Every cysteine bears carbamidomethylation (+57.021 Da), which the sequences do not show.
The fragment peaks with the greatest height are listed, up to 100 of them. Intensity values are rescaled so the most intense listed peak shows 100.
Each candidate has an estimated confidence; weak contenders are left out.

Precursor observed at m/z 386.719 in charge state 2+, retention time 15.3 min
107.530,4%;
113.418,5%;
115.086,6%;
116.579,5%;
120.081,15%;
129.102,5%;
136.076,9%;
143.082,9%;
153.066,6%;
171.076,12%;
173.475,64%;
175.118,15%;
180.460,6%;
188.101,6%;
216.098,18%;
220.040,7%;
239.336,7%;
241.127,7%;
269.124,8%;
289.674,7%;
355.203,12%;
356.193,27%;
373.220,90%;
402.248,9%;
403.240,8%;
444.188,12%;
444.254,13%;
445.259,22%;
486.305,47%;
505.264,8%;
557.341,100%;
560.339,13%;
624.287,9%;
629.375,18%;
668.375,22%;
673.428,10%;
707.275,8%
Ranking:
1) NTAIPTR (fairly high)
Mods: none | Matched intensity: 48% | Backbone bonds with an ion: 4 of 6 | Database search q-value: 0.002 | Source protein: Endoplasmic reticulum chaperone BIP (bip1, B6JWL3) | Observed mass: 771.423 Da | Order not shown by the fragments: N1-T2, P5-T6
Explained peaks: 557.34 -> y5; 373.22 -> y3; 486.31 -> y4; 356.19 -> y3-NH3; 216.10 -> b2; 175.12 -> y1; 269.12 -> b3-H2O; 188.10 -> a2

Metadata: The sample was obtained from Schizosaccharomyces japonicus. Cells lysed in RIPA buffer; biotinylated proteins captured on streptavidin beads, trypsin-digested, desalted on SOLAµ plates; label-free nanoLC-MS/MS (Easy-nLC 1200, 60-min C18 gradient) on Orbitrap Fusion; MaxQuant search. Recorded for this sample: material: vegetative cells; genotype: parental strain (untagged); treatment: no bait (parental control); extract: streptavidin enrichment of biotinylated proteins. Cleaved with trypsin. The peptide ions were fragmented by HCD; the mass spectrometer was Orbitrap Fusion.